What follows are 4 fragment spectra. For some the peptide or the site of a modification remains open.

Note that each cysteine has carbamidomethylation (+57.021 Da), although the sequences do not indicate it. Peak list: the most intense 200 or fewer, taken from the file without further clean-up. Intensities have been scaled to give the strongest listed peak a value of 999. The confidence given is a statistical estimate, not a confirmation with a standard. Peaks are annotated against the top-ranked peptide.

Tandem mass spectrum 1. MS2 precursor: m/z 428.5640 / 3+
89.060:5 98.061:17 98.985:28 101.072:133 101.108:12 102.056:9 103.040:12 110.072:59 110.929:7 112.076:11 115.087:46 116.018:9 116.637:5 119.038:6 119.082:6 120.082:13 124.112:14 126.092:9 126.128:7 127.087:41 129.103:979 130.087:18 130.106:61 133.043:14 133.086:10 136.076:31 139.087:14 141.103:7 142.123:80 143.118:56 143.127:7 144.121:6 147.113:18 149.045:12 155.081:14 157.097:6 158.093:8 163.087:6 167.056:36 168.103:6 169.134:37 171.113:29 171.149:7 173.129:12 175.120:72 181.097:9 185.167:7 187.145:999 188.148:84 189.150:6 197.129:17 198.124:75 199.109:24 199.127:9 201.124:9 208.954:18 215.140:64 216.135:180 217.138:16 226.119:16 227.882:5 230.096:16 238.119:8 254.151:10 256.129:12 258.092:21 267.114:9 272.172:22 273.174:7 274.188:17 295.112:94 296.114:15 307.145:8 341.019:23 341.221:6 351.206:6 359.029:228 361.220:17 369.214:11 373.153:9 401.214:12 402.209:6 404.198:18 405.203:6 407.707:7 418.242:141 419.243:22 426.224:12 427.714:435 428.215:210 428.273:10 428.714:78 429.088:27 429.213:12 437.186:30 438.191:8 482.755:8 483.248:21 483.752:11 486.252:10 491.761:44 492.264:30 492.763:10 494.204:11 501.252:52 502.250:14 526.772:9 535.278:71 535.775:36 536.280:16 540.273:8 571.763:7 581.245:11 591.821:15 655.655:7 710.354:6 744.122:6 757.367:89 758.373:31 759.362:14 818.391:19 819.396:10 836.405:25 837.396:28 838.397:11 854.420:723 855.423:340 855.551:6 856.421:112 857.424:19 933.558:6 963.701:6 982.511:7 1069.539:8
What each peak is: y(1) +K = 147.11, y(3)^2 +LI = 187.15, y(8) = 982.51, y(8)^2 = 491.76, y(9) +S = 1069.54, y(9)^2 = 535.28, y(10)^2 +I = 591.82, b(2) +TI = 215.14, y(1)-H2O = 129.10, y(1)-NH3 = 130.09, y(8)-H2O^2 = 482.76, y(8)-NH3^2 = 483.25, y(9)-NH3^2 = 526.77, b(2)-H2O = 197.13, Imm-Q = 101.07, Imm-K = 101.11, y(1)-H2O+i = 130.11, y(8)-NH3^2+i = 483.75, y(8)^2+i = 492.26, y(8)^2+2i = 492.76, y(9)^2+i = 535.78, y(9)^2+2i = 536.28
Best match: TISTKDQDLIK + a sodium ion in place of a proton (+21.982 Da) (site open)
Confidence: 90%
Lower-ranked matches: none in contention
Observed mass: 1282.670 Da

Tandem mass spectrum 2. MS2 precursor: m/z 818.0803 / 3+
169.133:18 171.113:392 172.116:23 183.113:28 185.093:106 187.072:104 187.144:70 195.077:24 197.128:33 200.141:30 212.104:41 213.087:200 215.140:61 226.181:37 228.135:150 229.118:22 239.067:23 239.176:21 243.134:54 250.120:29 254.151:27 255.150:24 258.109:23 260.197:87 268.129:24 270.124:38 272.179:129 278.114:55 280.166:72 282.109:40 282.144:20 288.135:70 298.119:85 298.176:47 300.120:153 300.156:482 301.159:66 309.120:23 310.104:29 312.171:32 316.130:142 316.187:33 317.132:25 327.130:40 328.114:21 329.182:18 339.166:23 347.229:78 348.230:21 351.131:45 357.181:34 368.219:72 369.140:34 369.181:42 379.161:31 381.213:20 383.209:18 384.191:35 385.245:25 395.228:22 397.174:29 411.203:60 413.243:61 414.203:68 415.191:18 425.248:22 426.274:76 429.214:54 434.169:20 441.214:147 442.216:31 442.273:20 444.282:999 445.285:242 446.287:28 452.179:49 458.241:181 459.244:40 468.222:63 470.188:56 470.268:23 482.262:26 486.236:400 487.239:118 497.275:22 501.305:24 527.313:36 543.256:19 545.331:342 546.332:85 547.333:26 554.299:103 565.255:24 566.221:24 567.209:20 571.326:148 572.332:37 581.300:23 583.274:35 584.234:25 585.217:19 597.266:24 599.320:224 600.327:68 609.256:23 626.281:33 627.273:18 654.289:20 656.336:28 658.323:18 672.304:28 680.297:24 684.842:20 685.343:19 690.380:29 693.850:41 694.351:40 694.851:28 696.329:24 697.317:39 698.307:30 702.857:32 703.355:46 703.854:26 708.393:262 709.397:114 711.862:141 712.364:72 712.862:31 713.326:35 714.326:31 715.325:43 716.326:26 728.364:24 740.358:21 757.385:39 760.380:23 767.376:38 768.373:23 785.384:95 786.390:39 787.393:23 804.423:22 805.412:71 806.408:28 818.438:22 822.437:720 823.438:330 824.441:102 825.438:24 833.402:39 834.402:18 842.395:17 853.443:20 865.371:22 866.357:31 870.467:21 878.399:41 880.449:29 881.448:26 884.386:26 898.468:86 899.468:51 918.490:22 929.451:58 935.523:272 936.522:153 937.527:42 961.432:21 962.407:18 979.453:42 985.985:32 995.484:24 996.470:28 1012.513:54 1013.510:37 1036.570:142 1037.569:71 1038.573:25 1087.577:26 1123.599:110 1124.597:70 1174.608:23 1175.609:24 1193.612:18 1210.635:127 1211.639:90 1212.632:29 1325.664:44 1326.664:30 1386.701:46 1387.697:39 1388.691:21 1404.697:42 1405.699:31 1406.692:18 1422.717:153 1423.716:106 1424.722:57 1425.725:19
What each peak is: no ion series assigned
Best match: unidentified
Observed mass: 2451.219 Da

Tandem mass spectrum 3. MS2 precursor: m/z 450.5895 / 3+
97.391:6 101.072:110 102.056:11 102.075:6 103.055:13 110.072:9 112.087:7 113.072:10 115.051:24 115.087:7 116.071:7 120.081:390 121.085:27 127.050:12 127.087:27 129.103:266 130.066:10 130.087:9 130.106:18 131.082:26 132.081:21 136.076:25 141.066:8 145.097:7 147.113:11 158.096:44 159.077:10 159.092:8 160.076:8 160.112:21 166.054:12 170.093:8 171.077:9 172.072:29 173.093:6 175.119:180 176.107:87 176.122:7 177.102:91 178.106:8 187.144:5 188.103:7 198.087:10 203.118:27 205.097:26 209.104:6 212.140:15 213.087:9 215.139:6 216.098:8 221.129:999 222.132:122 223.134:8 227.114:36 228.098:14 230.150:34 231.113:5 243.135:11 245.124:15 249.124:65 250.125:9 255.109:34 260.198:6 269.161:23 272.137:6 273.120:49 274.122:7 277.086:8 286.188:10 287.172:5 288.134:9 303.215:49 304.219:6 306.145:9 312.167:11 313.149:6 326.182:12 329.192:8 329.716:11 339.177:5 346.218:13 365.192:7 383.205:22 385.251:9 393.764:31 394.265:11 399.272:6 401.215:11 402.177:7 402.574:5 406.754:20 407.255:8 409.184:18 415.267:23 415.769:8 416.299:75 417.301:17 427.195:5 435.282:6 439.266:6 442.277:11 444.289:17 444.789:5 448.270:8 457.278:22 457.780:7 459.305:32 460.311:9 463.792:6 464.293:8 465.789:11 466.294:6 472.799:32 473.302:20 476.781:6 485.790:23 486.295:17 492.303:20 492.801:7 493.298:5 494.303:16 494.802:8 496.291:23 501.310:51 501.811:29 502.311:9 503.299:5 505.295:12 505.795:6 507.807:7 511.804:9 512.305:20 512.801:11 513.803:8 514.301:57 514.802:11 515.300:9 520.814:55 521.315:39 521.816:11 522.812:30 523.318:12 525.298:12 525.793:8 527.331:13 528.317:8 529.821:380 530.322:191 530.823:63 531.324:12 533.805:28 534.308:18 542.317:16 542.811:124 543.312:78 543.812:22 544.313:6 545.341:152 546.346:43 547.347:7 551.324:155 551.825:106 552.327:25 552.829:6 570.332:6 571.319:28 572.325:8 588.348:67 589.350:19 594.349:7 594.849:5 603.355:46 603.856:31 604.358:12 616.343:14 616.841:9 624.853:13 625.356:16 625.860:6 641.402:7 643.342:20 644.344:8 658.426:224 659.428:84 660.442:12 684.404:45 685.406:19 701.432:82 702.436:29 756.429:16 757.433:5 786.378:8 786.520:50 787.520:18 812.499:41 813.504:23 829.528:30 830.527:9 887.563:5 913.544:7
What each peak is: y(1) +R = 175.12, y(2) +K = 303.22, y(3) +I = 416.30, y(4) +E = 545.34, y(5) +L = 658.43, y(5)^2 = 329.72, y(6) +K(carb) = 829.53, y(6)^2 = 415.27, y(7)^2 +T = 465.79, y(8)^2 +G = 494.30, y(9)^2 +G = 522.81, y(10)^2 +G = 551.32, y(11)^2 +F = 624.85, b(2) +TF = 249.12, b(3) +G = 306.15, y(2)-NH3 = 286.19, y(3)-NH3 = 399.27, y(4)-H2O = 527.33, y(4)-NH3 = 528.32, y(5)-NH3 = 641.40, y(6)-NH3 = 812.50, y(6)-NH3^2 = 406.75, y(7)-NH3 = 913.54, y(7)-NH3^2 = 457.28, y(8)-NH3^2 = 485.79, y(9)-NH3^2 = 514.30, y(10)-H2O^2 = 542.32, y(10)-NH3^2 = 542.81, y(11)-NH3^2 = 616.34, b(2)-H2O = 231.11, b(3)-H2O = 288.13, b(5)-H2O = 402.18, a(2) = 221.13, int GG = 115.05, int GT-CO = 131.08, int GT-H2O = 141.07, int GT = 159.08, int GGG = 172.07, int FG-CO = 177.10, int GGT-H2O = 198.09, int FG = 205.10, int LE-CO = 215.14, int GGT = 216.10, int LE = 243.14, int GGGT = 273.12, Imm-E = 102.06, Imm-R-NH3 = 112.09, Imm-F = 120.08, Imm-F+i = 121.09, y(1)+i = 176.12, int FG-CO+i = 178.11, a(2)+i = 222.13, a(2)+2i = 223.13, b(2)+i = 250.13, int GGGT+i = 274.12, y(2)+i = 304.22, y(6)-NH3^2+i = 407.26, y(6)^2+i = 415.77, y(3)+i = 417.30, y(7)-NH3^2+i = 457.78, y(7)^2+i = 466.29, y(8)-NH3^2+i = 486.30, y(8)^2+i = 494.80, y(9)-NH3^2+i = 514.80, y(9)-NH3^2+2i = 515.30, y(9)^2+i = 523.32, y(10)-NH3^2+i = 543.31, y(10)-NH3^2+2i = 543.81, y(10)-NH3^2+3i = 544.31, y(4)+i = 546.35, y(4)+2i = 547.35, y(10)^2+i = 551.83, y(10)^2+2i = 552.33, y(10)^2+3i = 552.83, y(11)-NH3^2+i = 616.84, y(11)^2+i = 625.36, y(11)^2+2i = 625.86, y(5)+i = 659.43, y(6)-NH3+i = 813.50, y(6)+i = 830.53
Best match: TFGGGTK(carb)LEIKR
Confidence: 35%
Lower-ranked matches: TFGGGTK(carb)LELKR (35%); (carb)-TFGGGTKLEIKR (20%)
Observed mass: 1348.747 Da

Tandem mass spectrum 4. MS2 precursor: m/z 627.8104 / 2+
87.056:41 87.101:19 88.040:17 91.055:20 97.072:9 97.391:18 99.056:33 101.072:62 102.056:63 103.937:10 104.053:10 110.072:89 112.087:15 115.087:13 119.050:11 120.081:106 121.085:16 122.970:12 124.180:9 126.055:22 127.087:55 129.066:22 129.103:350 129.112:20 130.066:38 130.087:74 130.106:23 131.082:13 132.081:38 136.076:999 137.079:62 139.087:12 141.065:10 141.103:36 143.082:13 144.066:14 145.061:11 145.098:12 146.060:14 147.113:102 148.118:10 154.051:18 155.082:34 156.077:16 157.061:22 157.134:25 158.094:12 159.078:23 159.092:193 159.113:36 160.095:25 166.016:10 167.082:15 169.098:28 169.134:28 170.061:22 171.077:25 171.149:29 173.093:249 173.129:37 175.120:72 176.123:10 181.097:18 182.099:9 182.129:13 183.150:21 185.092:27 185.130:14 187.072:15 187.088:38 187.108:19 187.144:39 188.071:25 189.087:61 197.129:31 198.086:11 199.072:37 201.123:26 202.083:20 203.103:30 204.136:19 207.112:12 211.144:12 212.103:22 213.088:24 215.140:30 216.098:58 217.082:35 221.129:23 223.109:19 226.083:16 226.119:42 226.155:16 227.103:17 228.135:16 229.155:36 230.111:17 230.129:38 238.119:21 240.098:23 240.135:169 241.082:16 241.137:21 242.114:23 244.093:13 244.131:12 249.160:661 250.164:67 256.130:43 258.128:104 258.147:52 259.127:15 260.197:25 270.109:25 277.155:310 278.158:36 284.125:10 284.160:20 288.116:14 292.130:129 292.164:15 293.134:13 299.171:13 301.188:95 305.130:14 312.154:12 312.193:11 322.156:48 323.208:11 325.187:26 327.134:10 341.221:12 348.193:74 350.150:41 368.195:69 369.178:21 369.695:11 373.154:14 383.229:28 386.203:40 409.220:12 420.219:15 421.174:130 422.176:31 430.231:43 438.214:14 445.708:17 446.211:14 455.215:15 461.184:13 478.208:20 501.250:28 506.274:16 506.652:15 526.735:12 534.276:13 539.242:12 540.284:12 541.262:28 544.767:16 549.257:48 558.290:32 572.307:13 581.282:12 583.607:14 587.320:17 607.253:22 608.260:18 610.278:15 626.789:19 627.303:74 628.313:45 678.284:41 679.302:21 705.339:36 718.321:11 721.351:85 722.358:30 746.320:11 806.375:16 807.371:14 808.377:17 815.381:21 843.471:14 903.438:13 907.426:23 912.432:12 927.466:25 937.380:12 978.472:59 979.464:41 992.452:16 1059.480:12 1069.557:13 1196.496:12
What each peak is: y(2) +PG = 173.09, y(3) +K = 301.19, y(4) +E = 430.23, y(5) +Q = 558.29, y(6) +Y = 721.35, y(7) +W = 907.43, y(8) +A = 978.47, b(2) +YL = 277.16, b(3) +A = 348.19, b(4) +W = 534.28, y(2)-H2O = 155.08, y(3)-NH3 = 284.16, y(5)-H2O = 540.28, y(5)-NH3 = 541.26, y(7)-NH3^2 = 445.71, a(2) = 249.16, a(4) = 506.27, int LA-CO = 157.13, int LA = 185.13, int KP = 226.16, int EK-H2O = 240.14, int EK = 258.15, int YQ = 292.13, int WY-CO = 322.16, int WY = 350.15, int QEK-H2O = 368.20, int QEK = 386.20, int YQE = 421.17, int WYQ = 478.21, int WYQE = 607.25, Imm-Q = 101.07, Imm-E = 102.06, Imm-Y = 136.08, Imm-W = 159.09, Imm-Y+i = 137.08, Imm-W+i = 160.10, int EK-H2O+i = 241.14, a(2)+i = 250.16, b(2)+i = 278.16, int YQ+i = 293.13, int YQE+i = 422.18, y(7)-NH3^2+i = 446.21, int WYQE+i = 608.26, y(6)+i = 722.36
Best match: YLAWYQEKPG
Confidence: 99%
Lower-ranked matches: none in contention
Precursor mass error: -1.5 ppm; Observed mass: 1253.606 Da; Cleavage: one end was not made by the enzyme; Stretches of unproven order: Y1-L2, P9-G10

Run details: Peptides were produced with trypsin as the protease. Mass spectrometer: Q Exactive HF. Fragmentation method: HCD.